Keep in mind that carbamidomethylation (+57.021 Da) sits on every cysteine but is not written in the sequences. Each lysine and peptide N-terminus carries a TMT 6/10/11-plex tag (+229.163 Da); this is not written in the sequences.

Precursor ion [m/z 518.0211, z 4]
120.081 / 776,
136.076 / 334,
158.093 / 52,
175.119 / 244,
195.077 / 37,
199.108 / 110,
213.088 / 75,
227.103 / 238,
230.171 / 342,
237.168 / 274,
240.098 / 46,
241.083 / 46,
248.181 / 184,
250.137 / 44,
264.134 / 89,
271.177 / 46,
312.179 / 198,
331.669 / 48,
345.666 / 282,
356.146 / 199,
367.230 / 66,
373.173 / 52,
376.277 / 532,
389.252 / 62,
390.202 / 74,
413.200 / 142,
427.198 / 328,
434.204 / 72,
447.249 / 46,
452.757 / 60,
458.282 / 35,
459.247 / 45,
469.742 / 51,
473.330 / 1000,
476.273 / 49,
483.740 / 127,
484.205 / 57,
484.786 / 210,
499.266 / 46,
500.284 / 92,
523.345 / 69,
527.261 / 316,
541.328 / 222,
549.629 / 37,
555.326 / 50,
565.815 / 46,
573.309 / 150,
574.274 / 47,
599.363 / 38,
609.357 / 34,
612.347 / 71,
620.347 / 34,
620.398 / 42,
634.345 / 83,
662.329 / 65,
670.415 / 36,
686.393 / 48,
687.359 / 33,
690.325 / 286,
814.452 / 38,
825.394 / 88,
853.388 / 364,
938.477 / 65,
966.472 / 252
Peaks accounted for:
376.277,y1 +K
473.330,y2 +P
237.168,y2^2
620.398,y3 +F
390.202,b1 +C
527.261,b2 +H
264.134,b2^2
690.325,b3 +Y
345.666,b3^2
853.388,b4 +Y
427.198,b4^2
966.472,b5 +L
483.740,b5^2
499.266,a2
662.329,a3
825.394,a4
938.477,a5
199.108,int PE-CO
227.103,int PE
356.146,int PEE
484.205,int PEEQ
120.081,immonium F
136.076,immonium Y
230.171,whole tag
Call: CHYYLPEEQFPK, probability 99%
Mods: only the fixed ones
Molecular formula: C91[13C]8H143N19[15N]2O25S
Monoisotopic mass: 2068.0494 Da
Share of listed intensity explained: 67%
Protein match: Sodium/potassium-transporting ATPase subunit alpha-3 (Atp1a3, Q6PIC6)
Residues: 546-557
Protein's organism: Mus musculus
Peptide ends: one end was not made by the enzyme
Stretches of unproven order: P6-Q9

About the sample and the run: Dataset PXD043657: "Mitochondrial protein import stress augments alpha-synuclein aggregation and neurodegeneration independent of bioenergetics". This sample is of Mus musculus origin. Recorded for this sample: material: spinal cord, Triton X-100 insoluble fraction; extract: 0.5% Triton X-100 insoluble fraction. The peptides result from digestion with trypsin. Mass spectrometer: Orbitrap Fusion Lumos.